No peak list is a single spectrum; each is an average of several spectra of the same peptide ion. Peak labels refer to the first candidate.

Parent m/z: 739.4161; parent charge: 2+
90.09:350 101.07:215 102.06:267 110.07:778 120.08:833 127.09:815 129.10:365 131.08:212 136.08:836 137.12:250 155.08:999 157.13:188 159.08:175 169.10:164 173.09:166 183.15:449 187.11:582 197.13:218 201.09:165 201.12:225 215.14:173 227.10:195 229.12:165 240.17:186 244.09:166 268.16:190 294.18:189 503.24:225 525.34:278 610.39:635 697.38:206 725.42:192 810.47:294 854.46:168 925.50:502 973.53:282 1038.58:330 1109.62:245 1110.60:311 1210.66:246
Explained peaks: imm. Q 101.07 | imm. E 102.06 | a2 127.09 | b2 155.08 | a3 240.17 | b3 268.16 | y5 610.39 | y6 725.42 | y7 854.46 | y8 925.50 | y9 1038.58 | y10 1109.62 | y10 isotope 1110.60 | y11 1210.66
Call: GPITALAEDLAQLR[+10.0083]
Match confidence: 0.99
Also possible: n/a
Modified residues: a heavy SILAC label on R14; Bond coverage: 8 of 13; Organism: Escherichia coli

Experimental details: Sample source (organism): Escherichia coli. Fragment ions were generated by HCD.